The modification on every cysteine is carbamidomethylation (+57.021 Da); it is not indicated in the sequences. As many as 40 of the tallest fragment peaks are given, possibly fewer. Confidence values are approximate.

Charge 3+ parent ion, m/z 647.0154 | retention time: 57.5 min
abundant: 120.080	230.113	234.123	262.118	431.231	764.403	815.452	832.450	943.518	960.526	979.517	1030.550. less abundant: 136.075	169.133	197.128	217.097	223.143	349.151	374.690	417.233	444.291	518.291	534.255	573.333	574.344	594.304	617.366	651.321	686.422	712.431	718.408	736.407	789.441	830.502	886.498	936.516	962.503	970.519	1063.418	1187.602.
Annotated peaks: imm F = 120.080; b9^2+ = 431.231; y4 = 518.291; b6 = 594.304; y5 = 617.366; b7 = 651.321; y6 = 718.408; a8 = 736.407; b8 = 764.403; y14-18^2+ = 789.441; y7 = 832.450; b10 = 960.526; y8 = 979.517
Sequences that fit:
1. GGQTHLGLPVFNTVK(+43.01)EAK (confidence 55%)
2. GGQTHLGLPVFNTVKEAK(+43.01) (confidence 35%)
The doubt is over which residue is modified.
Taxon: Homo sapiens; Measured neutral mass: 1938.024 Da

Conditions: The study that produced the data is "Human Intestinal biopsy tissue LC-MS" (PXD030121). The material is from Homo sapiens. Sample details: material: colon biopsy tissue; clinical group: severe ulcerative colitis; treatment: none (no infliximab history). Proteolysis: trypsin. Tandem mass spectra were obtained on Orbitrap Exploris 480 by means of HCD fragmentation.